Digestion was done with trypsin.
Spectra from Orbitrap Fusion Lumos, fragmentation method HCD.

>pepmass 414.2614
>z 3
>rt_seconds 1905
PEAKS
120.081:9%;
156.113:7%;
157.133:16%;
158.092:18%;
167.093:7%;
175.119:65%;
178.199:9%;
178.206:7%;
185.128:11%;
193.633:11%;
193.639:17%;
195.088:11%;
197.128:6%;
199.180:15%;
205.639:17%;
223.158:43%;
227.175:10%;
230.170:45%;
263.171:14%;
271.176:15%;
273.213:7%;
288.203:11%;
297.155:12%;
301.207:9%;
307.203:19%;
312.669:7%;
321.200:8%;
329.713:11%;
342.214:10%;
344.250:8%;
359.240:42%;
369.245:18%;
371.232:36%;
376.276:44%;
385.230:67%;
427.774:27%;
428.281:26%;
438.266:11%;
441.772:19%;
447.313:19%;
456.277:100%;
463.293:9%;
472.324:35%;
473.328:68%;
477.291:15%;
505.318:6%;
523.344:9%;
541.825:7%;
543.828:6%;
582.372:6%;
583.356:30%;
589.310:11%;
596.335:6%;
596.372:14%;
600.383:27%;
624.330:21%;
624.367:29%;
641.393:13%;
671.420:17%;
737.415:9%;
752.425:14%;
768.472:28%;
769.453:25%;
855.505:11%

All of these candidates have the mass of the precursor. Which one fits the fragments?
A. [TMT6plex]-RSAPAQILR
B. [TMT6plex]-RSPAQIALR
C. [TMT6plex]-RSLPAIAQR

The peptide is [TMT6plex]-RSPAQIALR (B).

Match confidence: 99%
Peak annotations:
175.12: y1
288.20: y2
359.24: y3
472.32: y4
600.38: y5
671.42: y6
768.47: y7
855.51: y8
193.64: b1^2+
641.39: b4
321.20: b4^2+
769.45: b5
385.23: b5^2+
441.77: b6^2+
477.29: b7^2+
158.09: y1-NH3
271.18: y2-NH3
342.21: y3-NH3
583.36: y5-NH3
456.28: b2-NH3
624.37: b4-NH3
752.43: b5-NH3
157.13: int IA-CO
185.13: int IA
297.16: int PAQ
230.17: cleaved tag